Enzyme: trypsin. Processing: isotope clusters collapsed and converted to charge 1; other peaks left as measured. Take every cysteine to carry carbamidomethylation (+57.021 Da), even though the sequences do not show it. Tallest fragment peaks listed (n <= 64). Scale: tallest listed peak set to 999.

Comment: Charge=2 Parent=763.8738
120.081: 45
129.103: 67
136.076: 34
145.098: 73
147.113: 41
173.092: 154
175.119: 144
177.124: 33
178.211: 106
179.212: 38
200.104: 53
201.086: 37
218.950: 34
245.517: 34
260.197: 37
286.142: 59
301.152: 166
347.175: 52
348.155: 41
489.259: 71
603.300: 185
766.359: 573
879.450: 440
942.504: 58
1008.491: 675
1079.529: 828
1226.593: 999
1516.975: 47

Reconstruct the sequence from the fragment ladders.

In neutral form, the 2+ precursor at m/z 763.8738 has a mass of 1525.733 Da.

y ladder, read from the C-terminal end, beginning with water plus a proton (19.018):
y1 175.119: +156.101 = R
y3 489.259: +314.140 = perhaps Q + W (order unknown)
y4 603.300: +114.041 = N
y5 766.359: +163.059 = Y
y6 879.450: +113.091 = L/I
y7 1008.491: +129.041 = E
y8 1079.529: +71.038 = A
y9 1226.593: +147.064 = F
From the end of the y ladder to the whole peptide (MH+): 300.15 = an unresolved gap

b ladder, starting at 1.007 for a proton, read from the N-terminus:
b2 173.092: +172.085 = perhaps A + T (order unknown)
b3 301.152: +128.060 = Q

Result: [gap 172.085]QFAELYN[gap 314.140]R, incomplete where a mass is shown. L = Leu or Ile.

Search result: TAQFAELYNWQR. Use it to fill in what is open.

172.085 Da is TA, whose residues add up to 172.085.
314.140 Da is WQ, whose residues add up to 314.138.
Peptide mass: 1525.731 Da (calculated).

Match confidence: 0.99
Assignments:
m/z 1226.593: y9+
m/z 1079.529: y8+
m/z 1008.491: y7+
m/z 766.359: y5+
m/z 879.450: y6+
m/z 603.300: y4+
m/z 301.152: b3+
m/z 173.092: b2+
m/z 175.119: y1+
m/z 145.098: a2+
m/z 489.259: y3+
m/z 200.104: internal AQ
m/z 347.175: internal AQF
m/z 120.081: imm F
m/z 348.155: internal FAE
m/z 201.086: internal AE
m/z 136.076: imm Y